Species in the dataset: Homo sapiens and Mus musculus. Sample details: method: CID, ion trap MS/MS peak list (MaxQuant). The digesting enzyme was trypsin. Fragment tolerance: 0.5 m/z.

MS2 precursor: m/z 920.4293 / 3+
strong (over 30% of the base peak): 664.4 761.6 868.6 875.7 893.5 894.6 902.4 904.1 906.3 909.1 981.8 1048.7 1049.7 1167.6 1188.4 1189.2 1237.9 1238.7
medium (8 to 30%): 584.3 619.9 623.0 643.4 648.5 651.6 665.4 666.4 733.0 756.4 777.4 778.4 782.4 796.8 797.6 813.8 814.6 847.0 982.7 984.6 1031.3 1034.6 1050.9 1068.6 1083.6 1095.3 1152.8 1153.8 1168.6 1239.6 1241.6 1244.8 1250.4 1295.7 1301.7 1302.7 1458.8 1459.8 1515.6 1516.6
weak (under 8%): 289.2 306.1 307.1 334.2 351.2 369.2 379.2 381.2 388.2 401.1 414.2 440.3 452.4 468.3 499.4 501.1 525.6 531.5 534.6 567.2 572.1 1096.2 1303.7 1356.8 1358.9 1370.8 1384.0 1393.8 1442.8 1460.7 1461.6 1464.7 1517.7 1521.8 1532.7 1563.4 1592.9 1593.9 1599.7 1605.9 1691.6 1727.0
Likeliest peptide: [+57.0215]-YIYDQC[+57.0215]PAVAGYGPIEQLPDYNR, 0.70; none of these, 0.30
Ions assigned: 664.4 (y5) | 1048.7 (b18 2+) | 1167.6 (b9) | 761.6 (y13 2+) | 1238.7 (b10) | 665.4 (y5 isotope) | 796.8 (y14 2+) | 777.4 (y6) | 651.6 (y11 2+) | 1034.6 (y8) | 623.0 (y10 2+) | 1168.6 (b9 isotope) | 1244.8 (y10) | 1301.7 (y11) | 1458.8 (b12) | 619.9 (b10 2+) | 1239.6 (b10 isotope) | 1459.8 (b12 isotope) | 1515.6 (b13) | 1068.6 (b8) | 778.4 (y6 isotope) | 1302.7 (y11 isotope) | 1516.6 (b13 isotope) | 1295.7 (b11) | 648.5 (b11 2+) | 733.0 (y12 2+) | 584.3 (a4 or b9 2+) | 567.2 (y4) | 1521.8 (y13) | 452.4 (y3) | 306.1 (a2) | 1464.7 (y12) | 334.2 (b2) | 1593.9 (y14 isotope) | 1592.9 (y14) | 289.2 (y2)